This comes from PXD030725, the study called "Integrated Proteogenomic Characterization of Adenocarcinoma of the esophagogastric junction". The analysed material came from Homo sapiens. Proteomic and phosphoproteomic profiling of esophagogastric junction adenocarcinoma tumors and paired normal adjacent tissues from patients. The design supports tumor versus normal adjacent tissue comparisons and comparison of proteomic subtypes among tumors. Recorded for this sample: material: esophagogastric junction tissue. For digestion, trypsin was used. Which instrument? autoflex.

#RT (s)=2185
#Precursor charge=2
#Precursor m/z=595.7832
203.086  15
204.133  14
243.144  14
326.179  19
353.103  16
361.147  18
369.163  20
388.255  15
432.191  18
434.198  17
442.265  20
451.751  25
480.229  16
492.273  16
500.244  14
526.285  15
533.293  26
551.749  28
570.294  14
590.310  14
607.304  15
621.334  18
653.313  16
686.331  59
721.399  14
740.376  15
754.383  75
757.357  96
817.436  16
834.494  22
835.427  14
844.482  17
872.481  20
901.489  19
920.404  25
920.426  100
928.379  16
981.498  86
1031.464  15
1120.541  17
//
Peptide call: AAQYAC[+57.0215]SLLGH [fairly high]
Formula: C51H79N15O16S | Calculated mass: 1189.5550 Da | Precursor error: -2.6 ppm | Intensity explained: 34% | Bond coverage: 4 of 10 | Protein: Peroxisomal membrane protein 11B (PEX11B, O96011) | Species: Homo sapiens | Measured neutral mass: 1189.552 Da | Cleavage: one end was not made by the enzyme
Assigned peaks: [(243.144, "a3"), (326.179, "y3"), (434.198, "b4"), (551.749, "y10-NH3++"), (686.331, "y6"), (757.357, "y7"), (920.426, "y8"), (1031.464, "y9-NH3")]